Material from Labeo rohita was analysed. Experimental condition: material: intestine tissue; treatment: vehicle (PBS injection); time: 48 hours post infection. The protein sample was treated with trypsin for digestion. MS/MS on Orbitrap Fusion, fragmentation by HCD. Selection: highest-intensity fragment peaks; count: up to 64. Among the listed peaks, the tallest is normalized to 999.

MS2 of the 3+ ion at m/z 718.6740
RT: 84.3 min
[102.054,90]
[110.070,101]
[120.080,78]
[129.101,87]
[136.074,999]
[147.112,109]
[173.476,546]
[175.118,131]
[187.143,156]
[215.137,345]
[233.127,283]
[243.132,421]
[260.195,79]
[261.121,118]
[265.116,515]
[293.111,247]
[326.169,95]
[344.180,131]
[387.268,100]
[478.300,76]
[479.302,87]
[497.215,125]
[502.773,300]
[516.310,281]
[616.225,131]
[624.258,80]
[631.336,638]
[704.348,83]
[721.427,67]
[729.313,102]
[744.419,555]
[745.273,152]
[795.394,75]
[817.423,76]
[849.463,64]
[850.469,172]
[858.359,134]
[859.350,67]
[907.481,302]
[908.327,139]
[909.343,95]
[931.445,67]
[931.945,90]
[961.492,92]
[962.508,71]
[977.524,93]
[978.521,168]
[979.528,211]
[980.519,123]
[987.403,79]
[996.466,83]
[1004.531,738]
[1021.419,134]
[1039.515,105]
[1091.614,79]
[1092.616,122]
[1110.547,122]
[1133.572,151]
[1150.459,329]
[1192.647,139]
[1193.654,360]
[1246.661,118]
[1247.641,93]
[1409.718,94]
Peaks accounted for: 175.12 = y1, 387.27 = y3, 516.31 = y4, 631.34 = y5, 744.42 = y6, 907.48 = y7, 1004.53 = y8, 502.77 = y8²⁺, 1133.57 = y9, 1246.66 = y10, 1409.72 = y11, 931.45 = y15²⁺, 293.11 = b2, 745.27 = b6, 908.33 = b7, 1021.42 = b8, 1150.46 = b9, 624.26 = b10²⁺, 265.12 = a2, 233.13 = internal-PY-CO, 261.12 = internal-PY, 102.05 = imm(E), 110.07 = imm(H), 136.07 = imm(Y), 931.95 = y15²⁺ isotope
Matches:
  YEEDAHYLEPYLDEVIR [99%]
Precursor mass error: +2.3 ppm
Intensity explained: 56%
Protein's organism: Labeo rohita
Neutral mass: 2153.000 Da
Stretches of unproven order: Y1-E2, E3-H6, V15-I16
Probable second peptide in the scan: IETLQEEIAFLK, charge 2, m/z 717.40; its peaks: 147.11 = y1, 243.13 = b2, 260.20 = y2, 344.18 = b3, 478.30 = y4, 849.46 = y7, 977.52 = y8